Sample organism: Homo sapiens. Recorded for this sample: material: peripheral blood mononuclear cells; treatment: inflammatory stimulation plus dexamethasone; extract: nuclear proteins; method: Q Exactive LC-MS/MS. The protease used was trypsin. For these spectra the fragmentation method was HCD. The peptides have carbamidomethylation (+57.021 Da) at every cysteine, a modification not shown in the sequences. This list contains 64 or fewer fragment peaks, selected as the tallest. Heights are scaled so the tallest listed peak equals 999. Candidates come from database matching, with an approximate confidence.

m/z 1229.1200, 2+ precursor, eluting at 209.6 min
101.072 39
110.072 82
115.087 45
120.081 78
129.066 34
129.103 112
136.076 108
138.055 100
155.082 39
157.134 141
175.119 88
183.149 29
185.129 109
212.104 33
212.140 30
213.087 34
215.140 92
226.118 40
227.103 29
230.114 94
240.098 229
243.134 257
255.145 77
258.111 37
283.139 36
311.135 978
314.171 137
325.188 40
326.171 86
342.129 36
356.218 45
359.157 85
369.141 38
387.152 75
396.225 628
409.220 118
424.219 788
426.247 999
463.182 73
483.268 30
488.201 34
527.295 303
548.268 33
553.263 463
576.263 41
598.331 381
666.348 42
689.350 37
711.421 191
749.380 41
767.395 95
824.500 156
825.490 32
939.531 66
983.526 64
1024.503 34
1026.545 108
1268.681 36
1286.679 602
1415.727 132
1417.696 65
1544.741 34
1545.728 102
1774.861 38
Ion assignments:
m/z 175.119: y1
m/z 426.247: y4
m/z 527.295: y5
m/z 598.331: y6
m/z 711.421: y7
m/z 824.500: y8
m/z 939.531: y9
m/z 1286.679: y12
m/z 1415.727: y13
m/z 255.145: y2-NH3
m/z 409.220: y4-NH3
m/z 1268.681: y12-H2O
m/z 240.098: b2-NH3
m/z 311.135: b3-NH3
m/z 424.219: b4-NH3
m/z 553.263: b5-NH3
m/z 666.348: b6-NH3
m/z 767.395: b7-NH3
m/z 1024.503: b9-NH3
m/z 101.072: a1
m/z 155.082: PG internal
m/z 157.134: AI-CO internal
m/z 185.129: AI internal
m/z 212.104: TQ-H2O internal
m/z 215.140: LT internal
m/z 227.103: EP internal
m/z 230.114: TQ internal
m/z 243.134: IE internal
m/z 258.111: QE internal
m/z 314.171: AIE internal
m/z 356.218: IEL internal
m/z 359.157: TQE internal
m/z 369.141: QEE-H2O internal
m/z 387.152: QEE internal
m/z 463.182: PYSD internal
m/z 488.201: TQEE internal
m/z 576.263: PYSDI internal
m/z 689.350: PYSDII internal
m/z 136.076: Y immonium
Potential peptides:
1) QQAIELTQEEPYSDIIATPGPR isolated at M+1 (confidence 0.75)
2) Q(deam)QAIELTQEEPYSDIIATPGPR (confidence 0.10)
Protein's organism: Homo sapiens; Neutral mass: 2456.225 Da (M+1 peak)